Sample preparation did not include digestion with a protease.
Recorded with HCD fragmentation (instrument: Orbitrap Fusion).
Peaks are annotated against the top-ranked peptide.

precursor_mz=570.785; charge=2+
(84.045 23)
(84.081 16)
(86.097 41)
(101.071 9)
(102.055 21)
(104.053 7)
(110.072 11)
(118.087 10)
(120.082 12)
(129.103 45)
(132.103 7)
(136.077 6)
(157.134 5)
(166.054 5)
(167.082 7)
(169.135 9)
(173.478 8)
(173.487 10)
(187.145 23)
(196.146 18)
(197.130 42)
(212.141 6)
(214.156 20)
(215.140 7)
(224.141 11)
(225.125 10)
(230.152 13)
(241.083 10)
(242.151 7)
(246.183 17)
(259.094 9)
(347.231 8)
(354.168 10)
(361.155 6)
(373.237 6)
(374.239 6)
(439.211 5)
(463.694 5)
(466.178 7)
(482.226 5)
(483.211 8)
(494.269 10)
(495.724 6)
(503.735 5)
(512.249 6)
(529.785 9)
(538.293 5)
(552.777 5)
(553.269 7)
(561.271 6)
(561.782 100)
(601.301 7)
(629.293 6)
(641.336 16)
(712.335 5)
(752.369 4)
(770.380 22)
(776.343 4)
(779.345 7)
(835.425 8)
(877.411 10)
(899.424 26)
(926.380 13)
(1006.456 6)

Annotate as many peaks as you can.
118.087	y1
246.183	y2
347.231	y3
494.269	y4
641.336	y5
770.380	y6
899.424	y7
242.151	b2
512.249	b8++
752.369	y6-H2O
835.425	y7-CH4SO
224.141	b2-H2O
225.125	b2-NH3
354.168	b3-NH3
482.226	b4-H2O
483.211	b4-NH3
629.293	b5-H2O
1006.456	b8-NH3
503.735	b8-NH3++
101.071	a1
214.156	a2
561.782	precursor-H2O++
212.141	int TK-H2O
230.152	int TK
241.083	int EE-H2O
259.094	int EE
84.045	imm E-H2O
84.081	imm K-NH3
86.097	imm L/I
102.055	imm E
104.053	imm M
120.082	imm F

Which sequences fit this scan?
1) QLEEFM(ox)TKV (near certain)

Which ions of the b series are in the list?
b2 and b8.

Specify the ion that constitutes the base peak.
m/z 561.782 is labelled precursor-H2O++, which refers to the whole peptide after loss of water.

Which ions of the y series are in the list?
y1, y2, y3, y4, y5, y6 and y7.